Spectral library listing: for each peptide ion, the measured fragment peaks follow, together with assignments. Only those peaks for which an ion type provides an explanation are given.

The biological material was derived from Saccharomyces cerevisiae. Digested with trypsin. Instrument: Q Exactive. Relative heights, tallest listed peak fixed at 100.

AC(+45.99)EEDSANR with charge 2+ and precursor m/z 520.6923
84.045: 18.8 imm E-18
87.056: 26.9 imm N
102.055: 26.0 imm E
158.091: 5.6 y1-17
175.119: 35.7 y1
193.046: 83.8 a2
221.040: 49.0 b2
289.159: 13.6 y2
360.197: 15.9 y3
447.229: 65.6 y4
562.255: 69.8 y5
673.290: 7.3 y6-18
691.306: 100.0 y6
803.315: 8.5 y7-17
820.340: 65.6 y7
ID confidence: firm

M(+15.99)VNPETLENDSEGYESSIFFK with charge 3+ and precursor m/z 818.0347
201.123: 34.8 SI internal
212.102: 27.3 NP internal
219.115: 37.1 a2
247.113: 51.3 b2
276.172: 16.8 y2-18
294.180: 75.0 y2
361.153: 61.9 b3
441.248: 96.5 y3
670.282: 20.1 b6-18
688.296: 32.5 b6
728.396: 85.8 y6
857.437: 34.4 y7
1020.497: 33.5 y8
1077.520: 100.0 y9
ID confidence: firm

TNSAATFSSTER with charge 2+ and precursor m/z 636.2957
120.081: 10.3 imm F
175.118: 32.0 y1
199.071: 13.8 b2-17
216.098: 70.0 b2
285.118: 34.1 b3-18
303.129: 14.4 b3
304.160: 29.5 y2
322.138: 7.9 FSS internal
355.161: 14.0 y6-17^2
356.154: 10.8 b4-18
405.214: 9.3 y3
561.266: 100.0 y5-18
579.273: 51.4 y5
726.340: 38.9 y6
827.386: 87.0 y7
898.423: 97.1 y8
969.458: 34.7 y9
1056.500: 77.9 y10
ID confidence: firm

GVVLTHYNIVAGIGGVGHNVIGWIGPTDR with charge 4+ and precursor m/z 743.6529
216.112: 4.2 GW-28 internal
228.133: 4.2 NI internal
244.107: 7.0 GW internal
244.626: 4.5 y4^2
256.165: 4.4 b3
309.129: 1.9 GHN internal
391.192: 2.5 y3
408.197: 8.4 VGHN internal
488.245: 26.4 y4
528.243: 6.9 y5-17
540.302: 6.4 b10-17^2
545.265: 100.0 y5
589.345: 2.4 b6-18
607.354: 4.2 b6
658.348: 34.1 y6
770.419: 5.4 b7
817.919: 13.2 y16^2
844.427: 8.8 y7
884.459: 23.8 b8
901.449: 40.3 y8
902.967: 9.1 y18^2
929.989: 11.0 b19^2
938.484: 9.5 y19^2
969.546: 4.3 a9
979.522: 10.7 b20^2
997.543: 34.0 b9
1014.530: 15.9 y9
1036.080: 7.4 b21^2
1064.582: 12.7 b22^2
1096.607: 11.6 b10
1113.603: 6.8 y10
1167.643: 7.2 b11
1224.674: 15.5 b12
1227.644: 14.4 y11
1337.758: 4.3 b13
1421.735: 5.4 y13
ID confidence: firm